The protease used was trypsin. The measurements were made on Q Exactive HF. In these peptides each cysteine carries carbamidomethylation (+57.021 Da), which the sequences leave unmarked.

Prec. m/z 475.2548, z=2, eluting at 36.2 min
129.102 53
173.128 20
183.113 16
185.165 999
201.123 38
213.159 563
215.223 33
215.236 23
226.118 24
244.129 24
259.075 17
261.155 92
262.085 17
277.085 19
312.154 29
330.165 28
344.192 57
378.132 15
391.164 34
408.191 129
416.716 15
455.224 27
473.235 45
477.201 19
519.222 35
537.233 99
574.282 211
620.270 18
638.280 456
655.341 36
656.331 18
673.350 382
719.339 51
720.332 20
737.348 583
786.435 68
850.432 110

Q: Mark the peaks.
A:
261.155 → y(2)
408.191 → y(3)
537.233 → y(4)
638.280 → y(5)
737.348 → y(6)
850.432 → y(7)
213.159 → b(2)
129.102 → y(1)-H2O
244.129 → y(2)-NH3
344.192 → y(3)-CH4SO
391.164 → y(3)-NH3
473.235 → y(4)-CH4SO
519.222 → y(4)-H2O
574.282 → y(5)-CH4SO
620.270 → y(5)-H2O
673.350 → y(6)-CH4SO
719.339 → y(6)-H2O
786.435 → y(7)-CH4SO
416.716 → y(7)-H2O²⁺
185.165 → a(2)
173.128 → int(VT-CO)
183.113 → int(VT-H2O)
201.123 → int(VT)
259.075 → int(EM(ox)-H2O)
262.085 → int(M(ox)N)
277.085 → int(EM(ox))
312.154 → int(VTE-H2O)
330.165 → int(VTE)
378.132 → int(TEM(ox))
477.201 → int(VTEM(ox))

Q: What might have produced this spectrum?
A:
* VLVTEM(ox)NK: secure, 99%